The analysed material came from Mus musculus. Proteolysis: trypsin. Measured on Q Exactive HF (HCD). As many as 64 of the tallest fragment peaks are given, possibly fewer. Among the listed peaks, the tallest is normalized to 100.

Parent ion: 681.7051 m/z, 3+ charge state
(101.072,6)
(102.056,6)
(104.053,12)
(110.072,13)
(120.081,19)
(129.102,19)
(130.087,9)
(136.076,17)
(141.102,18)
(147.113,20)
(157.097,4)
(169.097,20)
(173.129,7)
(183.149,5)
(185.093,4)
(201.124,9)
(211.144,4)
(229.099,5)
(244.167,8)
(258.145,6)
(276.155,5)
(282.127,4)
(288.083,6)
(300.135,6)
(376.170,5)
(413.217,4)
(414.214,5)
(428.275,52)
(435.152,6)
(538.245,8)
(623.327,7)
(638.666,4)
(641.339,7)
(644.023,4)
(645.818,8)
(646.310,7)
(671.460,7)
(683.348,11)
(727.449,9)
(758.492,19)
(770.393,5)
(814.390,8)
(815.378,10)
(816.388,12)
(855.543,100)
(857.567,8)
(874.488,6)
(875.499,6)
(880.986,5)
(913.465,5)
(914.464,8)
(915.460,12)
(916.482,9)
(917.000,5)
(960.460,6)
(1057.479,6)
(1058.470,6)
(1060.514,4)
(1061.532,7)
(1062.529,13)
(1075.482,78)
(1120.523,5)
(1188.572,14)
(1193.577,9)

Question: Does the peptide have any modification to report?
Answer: No.

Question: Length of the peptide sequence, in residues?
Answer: It contains 18 residues.

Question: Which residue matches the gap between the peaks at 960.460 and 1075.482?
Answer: Subtraction gives 115.022, which matches the residue mass of aspartate (D) (115.027).

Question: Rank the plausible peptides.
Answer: EQRLNFGDDIPSALRIAK
Confidence: 99%
Close rivals: -

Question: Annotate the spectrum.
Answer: 855.543 = y8 | 1075.482 = b9 | 428.275 = y8^2 | 147.113 = y1 | 758.492 = y7 | 120.081 = imm(F) | 129.102 = y1-18 | 1188.572 = b10 | 130.087 = y1-17 | 201.124 = y2-17 | 538.245 = b9^2 | 641.339 = b5 | 623.327 = b5-18 | 671.460 = y6 | 1058.470 = b9-17 | 102.056 = a1 | 960.460 = b8 | 435.152 = int FGDD | 1057.479 = b9-18 | 101.072 = imm(Q) | 288.083 = int GDD | 414.214 = b3 | 183.149 = int IP-28 | 770.393 = b6-18 | 157.097 = int PS-28 | 185.093 = int PS | 211.144 = int IP

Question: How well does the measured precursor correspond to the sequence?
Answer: +1.3 ppm, based on a calculated m/z of 681.7042.

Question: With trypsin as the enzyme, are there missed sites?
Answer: 2, after R3 and R15.

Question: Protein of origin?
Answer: E3 ubiquitin-protein ligase CHIP (Stub1, Q9WUD1), residues 127 to 144.

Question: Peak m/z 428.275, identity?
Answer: m/z 428.275 is y8^2: the last 8 residues (PSALRIAK), charge 2+.